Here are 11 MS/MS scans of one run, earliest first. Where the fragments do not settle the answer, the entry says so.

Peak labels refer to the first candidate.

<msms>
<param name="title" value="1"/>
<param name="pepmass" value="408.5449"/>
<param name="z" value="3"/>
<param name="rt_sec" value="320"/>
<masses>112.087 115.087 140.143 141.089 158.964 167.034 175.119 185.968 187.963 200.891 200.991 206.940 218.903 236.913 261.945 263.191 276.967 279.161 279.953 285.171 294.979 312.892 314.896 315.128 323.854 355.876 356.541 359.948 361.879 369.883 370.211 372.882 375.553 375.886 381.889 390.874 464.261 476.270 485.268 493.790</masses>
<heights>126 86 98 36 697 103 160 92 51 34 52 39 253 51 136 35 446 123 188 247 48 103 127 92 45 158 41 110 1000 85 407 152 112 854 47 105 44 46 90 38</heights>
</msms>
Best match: not identified
Neutral mass: 1222.613 Da

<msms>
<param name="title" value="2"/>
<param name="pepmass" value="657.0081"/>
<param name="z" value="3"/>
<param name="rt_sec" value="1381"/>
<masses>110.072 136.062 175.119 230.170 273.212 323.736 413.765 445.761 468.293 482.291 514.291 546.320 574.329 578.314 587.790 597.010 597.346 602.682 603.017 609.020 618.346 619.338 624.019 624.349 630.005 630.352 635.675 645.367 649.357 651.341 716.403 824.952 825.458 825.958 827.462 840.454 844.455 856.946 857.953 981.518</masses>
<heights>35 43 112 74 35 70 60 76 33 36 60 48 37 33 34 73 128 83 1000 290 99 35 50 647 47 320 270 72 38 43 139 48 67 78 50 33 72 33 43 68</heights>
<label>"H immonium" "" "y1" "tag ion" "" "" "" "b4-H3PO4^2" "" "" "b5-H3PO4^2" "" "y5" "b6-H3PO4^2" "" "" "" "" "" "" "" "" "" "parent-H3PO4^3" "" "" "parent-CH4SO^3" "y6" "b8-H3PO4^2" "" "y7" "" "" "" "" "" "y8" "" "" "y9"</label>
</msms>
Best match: [+229.1629]-K[+229.1629]SM[+15.9949]S[+79.9663]HQAAIASQR, toss-up; else [+229.1629]-K[+229.1629]S[+79.9663]M[+15.9949]SHQAAIASQR, long shot
Neutral mass: 1968.002 Da

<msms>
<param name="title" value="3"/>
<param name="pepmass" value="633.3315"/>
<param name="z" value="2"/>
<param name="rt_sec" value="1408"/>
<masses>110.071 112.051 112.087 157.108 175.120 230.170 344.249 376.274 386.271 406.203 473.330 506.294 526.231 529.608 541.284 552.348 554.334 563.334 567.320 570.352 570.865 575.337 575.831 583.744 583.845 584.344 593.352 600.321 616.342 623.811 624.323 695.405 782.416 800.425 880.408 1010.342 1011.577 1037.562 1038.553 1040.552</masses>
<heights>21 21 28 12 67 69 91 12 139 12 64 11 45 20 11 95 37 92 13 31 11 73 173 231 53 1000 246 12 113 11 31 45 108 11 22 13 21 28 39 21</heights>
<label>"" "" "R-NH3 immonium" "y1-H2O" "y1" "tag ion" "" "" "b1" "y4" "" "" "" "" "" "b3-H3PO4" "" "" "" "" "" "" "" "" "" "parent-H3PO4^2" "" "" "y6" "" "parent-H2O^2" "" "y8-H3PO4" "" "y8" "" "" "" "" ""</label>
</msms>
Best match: [+229.1629]-RPS[+79.9663]PISGSR, very likely
Formula: C47[13C]4H90N16[15N]O18P
Precursor error: -0.6 ppm
Explained intensity: 54%
Backbone bonds with an ion: 4 of 8
Neutral mass: 1264.648 Da

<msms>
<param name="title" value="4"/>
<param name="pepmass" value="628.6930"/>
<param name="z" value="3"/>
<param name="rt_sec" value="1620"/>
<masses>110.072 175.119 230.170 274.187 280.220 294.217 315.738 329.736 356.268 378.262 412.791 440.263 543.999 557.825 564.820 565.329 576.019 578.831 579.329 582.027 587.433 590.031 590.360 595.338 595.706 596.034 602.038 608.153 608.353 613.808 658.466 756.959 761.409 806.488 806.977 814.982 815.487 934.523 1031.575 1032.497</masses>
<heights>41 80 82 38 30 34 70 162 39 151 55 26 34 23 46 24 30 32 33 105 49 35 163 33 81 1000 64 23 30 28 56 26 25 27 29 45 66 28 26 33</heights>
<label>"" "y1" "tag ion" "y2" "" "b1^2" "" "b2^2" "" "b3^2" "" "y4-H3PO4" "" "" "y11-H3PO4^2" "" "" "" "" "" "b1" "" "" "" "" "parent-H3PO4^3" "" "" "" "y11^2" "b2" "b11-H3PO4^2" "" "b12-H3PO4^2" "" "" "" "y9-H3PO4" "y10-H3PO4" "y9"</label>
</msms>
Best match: [+229.1629]-K[+229.1629]APPPGPSRPS[+79.9663]VR, likely; else [+229.1629]-K[+229.1629]APPPGPS[+79.9663]RPSVR, long shot
Neutral mass: 1883.057 Da

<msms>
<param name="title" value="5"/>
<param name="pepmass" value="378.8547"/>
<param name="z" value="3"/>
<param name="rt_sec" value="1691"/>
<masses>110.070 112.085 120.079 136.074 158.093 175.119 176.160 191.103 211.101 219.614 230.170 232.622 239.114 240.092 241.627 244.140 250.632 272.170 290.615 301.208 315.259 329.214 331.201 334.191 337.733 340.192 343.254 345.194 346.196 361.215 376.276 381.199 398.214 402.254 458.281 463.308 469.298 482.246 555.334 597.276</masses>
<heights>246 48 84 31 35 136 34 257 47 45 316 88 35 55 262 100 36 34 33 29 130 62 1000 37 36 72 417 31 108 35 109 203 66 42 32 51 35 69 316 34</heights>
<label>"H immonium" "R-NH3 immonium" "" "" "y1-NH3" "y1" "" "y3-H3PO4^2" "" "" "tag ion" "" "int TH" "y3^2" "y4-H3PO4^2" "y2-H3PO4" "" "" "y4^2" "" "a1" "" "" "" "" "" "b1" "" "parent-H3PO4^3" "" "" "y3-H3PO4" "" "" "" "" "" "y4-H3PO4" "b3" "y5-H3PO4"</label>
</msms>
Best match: [+229.1629]-IPDTHS[+79.9663]R, toss-up
Neutral mass: 1133.542 Da

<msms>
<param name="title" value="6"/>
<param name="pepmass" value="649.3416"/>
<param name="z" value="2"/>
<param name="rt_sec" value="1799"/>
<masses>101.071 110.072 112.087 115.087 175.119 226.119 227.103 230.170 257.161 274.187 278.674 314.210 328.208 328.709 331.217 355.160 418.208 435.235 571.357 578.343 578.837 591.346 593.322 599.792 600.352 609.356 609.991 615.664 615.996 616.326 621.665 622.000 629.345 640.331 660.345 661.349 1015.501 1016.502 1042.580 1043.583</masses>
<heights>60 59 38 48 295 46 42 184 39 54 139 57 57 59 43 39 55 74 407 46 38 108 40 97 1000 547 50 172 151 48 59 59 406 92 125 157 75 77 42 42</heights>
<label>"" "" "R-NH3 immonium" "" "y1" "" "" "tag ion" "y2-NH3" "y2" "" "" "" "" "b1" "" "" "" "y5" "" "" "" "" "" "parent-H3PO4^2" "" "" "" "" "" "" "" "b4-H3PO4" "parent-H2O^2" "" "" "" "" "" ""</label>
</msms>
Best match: [+229.1629]-TTNT[+79.9663]PTVVR, very likely; else [+229.1629]-TT[+79.9663]NTPTVVR, long shot
Formula: C49[13C]4H94N14[15N]O20P
Precursor error: +3.4 ppm
Explained intensity: 49%
Backbone bonds with an ion: 4 of 8
Neutral mass: 1296.669 Da

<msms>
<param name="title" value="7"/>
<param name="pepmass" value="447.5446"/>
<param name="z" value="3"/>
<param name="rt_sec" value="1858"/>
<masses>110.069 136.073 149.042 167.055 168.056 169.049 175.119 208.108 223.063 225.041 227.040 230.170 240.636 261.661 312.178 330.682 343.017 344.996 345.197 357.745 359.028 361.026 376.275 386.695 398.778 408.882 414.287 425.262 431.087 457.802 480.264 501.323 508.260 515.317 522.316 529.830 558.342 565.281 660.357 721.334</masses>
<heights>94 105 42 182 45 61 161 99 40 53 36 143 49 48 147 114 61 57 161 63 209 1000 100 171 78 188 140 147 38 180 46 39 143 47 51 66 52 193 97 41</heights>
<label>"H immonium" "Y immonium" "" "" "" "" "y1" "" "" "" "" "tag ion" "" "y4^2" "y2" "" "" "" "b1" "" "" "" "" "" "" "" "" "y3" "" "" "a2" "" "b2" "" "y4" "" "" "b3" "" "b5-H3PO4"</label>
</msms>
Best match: [+229.1629]-DYGSS[+79.9663]PLHR, very likely; else [+229.1629]-DYGS[+79.9663]SPLHR, long shot
Formula: C52[13C]4H87N15[15N]O20P
Precursor error: -0.4 ppm
Explained intensity: 31%
Backbone bonds with an ion: 7 of 8
Neutral mass: 1339.612 Da

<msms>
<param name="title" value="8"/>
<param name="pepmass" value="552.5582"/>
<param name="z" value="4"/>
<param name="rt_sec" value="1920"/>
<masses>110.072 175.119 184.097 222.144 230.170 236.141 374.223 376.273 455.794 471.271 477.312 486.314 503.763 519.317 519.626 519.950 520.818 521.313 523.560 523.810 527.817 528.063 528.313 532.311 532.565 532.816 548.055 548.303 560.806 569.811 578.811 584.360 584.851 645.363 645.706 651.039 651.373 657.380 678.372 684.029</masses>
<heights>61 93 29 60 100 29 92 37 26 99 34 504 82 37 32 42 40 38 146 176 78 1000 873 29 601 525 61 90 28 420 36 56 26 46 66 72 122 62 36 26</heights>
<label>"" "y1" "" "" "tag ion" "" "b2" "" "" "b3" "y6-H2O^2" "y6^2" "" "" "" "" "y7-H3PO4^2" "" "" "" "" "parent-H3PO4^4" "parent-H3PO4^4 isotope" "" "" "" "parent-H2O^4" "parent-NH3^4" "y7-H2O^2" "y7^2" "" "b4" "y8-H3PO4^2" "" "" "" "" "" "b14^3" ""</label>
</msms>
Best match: [+229.1629]-GSPLSNRQS[+79.9663]PQTLK[+229.1629]R, likely; else [+229.1629]-GSPLS[+79.9663]NRQSPQTLK[+229.1629]R, long shot; else [+229.1629]-GSPLSNRQSPQT[+79.9663]LK[+229.1629]R, long shot
Neutral mass: 2206.204 Da

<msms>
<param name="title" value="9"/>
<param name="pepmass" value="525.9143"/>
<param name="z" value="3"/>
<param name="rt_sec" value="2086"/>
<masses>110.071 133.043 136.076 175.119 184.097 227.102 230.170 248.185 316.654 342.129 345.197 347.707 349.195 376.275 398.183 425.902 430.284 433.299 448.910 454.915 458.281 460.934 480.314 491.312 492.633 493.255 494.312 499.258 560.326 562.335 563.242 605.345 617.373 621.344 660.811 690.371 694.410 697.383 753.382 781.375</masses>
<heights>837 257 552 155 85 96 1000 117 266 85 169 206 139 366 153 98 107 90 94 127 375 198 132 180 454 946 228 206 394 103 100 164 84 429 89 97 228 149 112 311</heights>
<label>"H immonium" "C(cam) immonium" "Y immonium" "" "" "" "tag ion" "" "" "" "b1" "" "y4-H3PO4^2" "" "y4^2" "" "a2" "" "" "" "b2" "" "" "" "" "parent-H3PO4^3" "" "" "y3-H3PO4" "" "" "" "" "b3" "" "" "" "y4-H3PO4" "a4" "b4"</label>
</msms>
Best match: [+229.1629]-DLYC[+57.0215]HK[+229.1629]S[+79.9663]D, very likely
Formula: C59[13C]8H105N14[15N]2O23PS
Precursor error: +0.3 ppm
Explained intensity: 59%
Backbone bonds with an ion: 4 of 7
Neutral mass: 1574.721 Da

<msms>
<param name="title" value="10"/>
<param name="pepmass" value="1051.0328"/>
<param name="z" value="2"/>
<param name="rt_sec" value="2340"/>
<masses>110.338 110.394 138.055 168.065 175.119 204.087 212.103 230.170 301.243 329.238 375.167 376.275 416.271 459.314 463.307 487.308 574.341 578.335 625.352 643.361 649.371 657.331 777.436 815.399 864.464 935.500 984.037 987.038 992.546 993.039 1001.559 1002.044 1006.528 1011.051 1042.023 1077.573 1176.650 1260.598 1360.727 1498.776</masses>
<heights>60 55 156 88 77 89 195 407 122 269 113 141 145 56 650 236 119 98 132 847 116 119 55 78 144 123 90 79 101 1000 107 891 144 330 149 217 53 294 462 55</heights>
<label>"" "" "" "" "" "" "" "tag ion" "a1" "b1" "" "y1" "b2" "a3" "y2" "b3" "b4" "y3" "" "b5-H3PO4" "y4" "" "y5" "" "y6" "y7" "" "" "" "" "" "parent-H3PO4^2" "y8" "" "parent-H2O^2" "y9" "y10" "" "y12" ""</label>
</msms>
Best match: [+229.1629]-VSASS[+79.9663]PSVAAASQADSK[+229.1629], near certain
Formula: C79[13C]8H148N21[15N]2O34P
Precursor error: +0.2 ppm
Explained intensity: 63%
Backbone bonds with an ion: 15 of 16
Neutral mass: 2100.051 Da

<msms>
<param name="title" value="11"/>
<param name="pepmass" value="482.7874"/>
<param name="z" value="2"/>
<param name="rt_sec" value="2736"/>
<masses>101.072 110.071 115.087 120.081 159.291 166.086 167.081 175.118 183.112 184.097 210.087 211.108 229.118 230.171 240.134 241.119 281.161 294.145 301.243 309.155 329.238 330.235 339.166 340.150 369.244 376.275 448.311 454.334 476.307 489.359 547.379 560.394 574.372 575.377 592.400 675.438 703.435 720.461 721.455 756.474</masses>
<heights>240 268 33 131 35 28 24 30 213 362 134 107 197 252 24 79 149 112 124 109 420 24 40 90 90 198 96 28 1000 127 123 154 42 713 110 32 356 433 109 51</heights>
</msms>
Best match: unknown
Neutral mass: 963.560 Da

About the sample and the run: Organism(s): Mus musculus. Sample details: material: liver; extract: phosphopeptides (IMAC enrichment). The digesting enzyme was trypsin. Instrument: Q Exactive Plus; fragmentation: HCD.